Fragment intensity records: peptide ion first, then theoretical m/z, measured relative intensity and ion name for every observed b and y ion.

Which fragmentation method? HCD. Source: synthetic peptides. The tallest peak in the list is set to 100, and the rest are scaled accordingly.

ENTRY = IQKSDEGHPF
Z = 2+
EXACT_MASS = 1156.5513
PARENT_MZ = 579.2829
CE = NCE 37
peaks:
166.086(12) = y1
242.150(17) = b2
263.139(100) = y2
400.198(3) = y3
457.219(5) = y4
458.712(6) = y8 2+
496.743(4) = b9 2+
522.741(3) = y9 2+
586.262(8) = y5
701.289(7) = y6
788.321(30) = y7
895.427(7) = b8
916.416(36) = y8

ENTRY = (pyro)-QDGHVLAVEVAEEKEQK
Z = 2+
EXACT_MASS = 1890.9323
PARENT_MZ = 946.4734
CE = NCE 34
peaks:
147.113(5) = y1
275.171(8) = y2
404.214(6) = y3
421.147(100) = b4
520.215(73) = b5
532.309(16) = y4
633.299(53) = b6
661.352(15) = y5
704.336(42) = b7
790.394(9) = y6
803.405(18) = b8
809.391(5) = b15 2+
833.444(3) = y15 2+
861.431(17) = y7
873.421(4) = b16 2+
932.447(23) = b9
960.500(11) = y8
1031.516(11) = b10
1089.542(18) = y9
1102.553(7) = b11
1188.611(20) = y10
1231.595(6) = b12
1259.648(27) = y11
1360.638(4) = b13
1372.732(22) = y12
1471.800(6) = y13

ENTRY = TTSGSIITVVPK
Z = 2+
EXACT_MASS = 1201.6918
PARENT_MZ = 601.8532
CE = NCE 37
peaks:
147.113(13) = y1
203.103(26) = b2
244.166(100) = y2
343.234(21) = y3
442.302(5) = y4
543.350(15) = y5
656.434(17) = y6
769.518(4) = y7
856.550(3) = y8
913.572(5) = y9
1000.604(10) = y10

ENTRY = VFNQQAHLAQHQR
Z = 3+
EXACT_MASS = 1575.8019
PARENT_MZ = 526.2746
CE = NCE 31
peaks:
175.119(9) = y1
247.144(13) = b2
303.178(6) = y2
361.187(2) = b3
376.712(2) = y6 2+
413.204(1) = b7 2+
440.236(11) = y3
445.241(10) = y7 2+
480.760(8) = y8 2+
544.789(8) = y9 2+
568.295(11) = y4
569.294(3) = b10 2+
608.818(9) = y10 2+
639.332(27) = y5
665.840(100) = y11 2+
739.374(66) = y12 2+
752.416(19) = y6
889.475(19) = y7
960.512(13) = y8
1088.571(7) = y9

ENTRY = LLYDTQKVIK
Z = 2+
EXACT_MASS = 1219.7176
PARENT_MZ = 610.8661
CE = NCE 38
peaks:
147.113(57) = y1
227.175(74) = b2
260.197(32) = y2
358.737(9) = y6 2+
359.265(20) = y3
390.239(3) = b3
416.250(10) = y7 2+
487.360(33) = y4
497.782(20) = y8 2+
505.266(3) = b4
606.313(2) = b5
615.419(11) = y5
716.466(59) = y6
734.372(3) = b6
831.493(79) = y7
862.467(4) = b7
961.535(16) = b8
994.557(100) = y8
1107.641(17) = y9

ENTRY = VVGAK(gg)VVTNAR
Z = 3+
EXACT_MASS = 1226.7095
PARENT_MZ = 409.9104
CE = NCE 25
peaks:
175.119(5) = y1
199.144(43) = b2
231.127(3) = y4 2+
246.156(11) = y2
256.166(5) = b3
280.661(2) = y5 2+
327.203(2) = b4
334.708(4) = b6 2+
360.199(18) = y3
451.264(42) = y7 2+
461.247(100) = y4
486.783(18) = y8 2+
515.294(51) = y9 2+
560.315(93) = y5
564.828(28) = y10 2+
569.341(26) = b5
659.383(82) = y6
668.409(18) = b6
901.521(5) = y7
1029.580(1) = y9

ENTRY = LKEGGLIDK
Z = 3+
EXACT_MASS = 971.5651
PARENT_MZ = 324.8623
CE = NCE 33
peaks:
147.113(65) = y1
188.116(3) = y3 2+
242.186(6) = b2
244.658(1) = y4 2+
262.140(100) = y2
371.229(2) = b3
375.224(37) = y3
430.248(3) = y8 2+
485.272(19) = b5
488.308(4) = y4
545.329(2) = y5
598.356(4) = b6
602.351(8) = y6
731.393(8) = y7